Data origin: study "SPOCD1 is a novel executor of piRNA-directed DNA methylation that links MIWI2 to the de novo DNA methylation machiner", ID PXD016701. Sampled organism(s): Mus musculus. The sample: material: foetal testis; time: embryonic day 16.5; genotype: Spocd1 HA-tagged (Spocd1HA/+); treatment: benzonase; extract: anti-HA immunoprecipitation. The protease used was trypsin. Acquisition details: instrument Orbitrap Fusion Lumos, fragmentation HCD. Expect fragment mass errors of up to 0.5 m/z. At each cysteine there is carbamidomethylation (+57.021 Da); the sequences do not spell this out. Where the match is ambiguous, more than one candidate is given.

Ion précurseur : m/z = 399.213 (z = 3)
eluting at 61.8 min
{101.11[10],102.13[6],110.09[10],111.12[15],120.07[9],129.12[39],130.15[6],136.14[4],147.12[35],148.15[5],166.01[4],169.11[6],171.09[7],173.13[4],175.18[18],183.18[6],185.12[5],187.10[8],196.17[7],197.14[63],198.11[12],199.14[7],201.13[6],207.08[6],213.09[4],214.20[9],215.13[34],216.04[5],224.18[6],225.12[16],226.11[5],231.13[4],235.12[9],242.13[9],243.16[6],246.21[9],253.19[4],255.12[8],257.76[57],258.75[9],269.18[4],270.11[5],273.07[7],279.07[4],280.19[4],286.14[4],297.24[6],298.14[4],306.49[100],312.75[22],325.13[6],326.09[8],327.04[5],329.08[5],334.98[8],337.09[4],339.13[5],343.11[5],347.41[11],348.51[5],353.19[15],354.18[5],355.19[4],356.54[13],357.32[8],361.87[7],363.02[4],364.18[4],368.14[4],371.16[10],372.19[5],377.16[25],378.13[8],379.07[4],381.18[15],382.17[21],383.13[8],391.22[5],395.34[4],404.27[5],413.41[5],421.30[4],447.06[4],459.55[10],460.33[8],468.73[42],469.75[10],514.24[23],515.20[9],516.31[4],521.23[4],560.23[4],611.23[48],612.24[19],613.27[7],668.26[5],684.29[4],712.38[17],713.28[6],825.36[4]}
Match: EIQLTPHMAR [99%]
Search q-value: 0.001
From protein: Lysine-specific histone demethylase 1B (Kdm1b, Q8CIG3)
Taxon: Mus musculus
Neutral mass: 1194.617 Da
Order taken from the database: E1-Q3
Matched peaks: 110.09 imm. H, 175.18 y1, 215.13 a2, 225.12 b2-H2O, 246.21 y2, 257.76 y4^2, 306.49 y5^2, 353.19 b3-H2O, 356.54 y6^2 or y9^3, 371.16 b3, 377.16 y3, 378.13 y3 iso1, 514.24 y4, 515.20 y4 iso1, 611.23 y5, 612.24 y5 iso1, 712.38 y6, 713.28 y6 iso1, 825.36 y7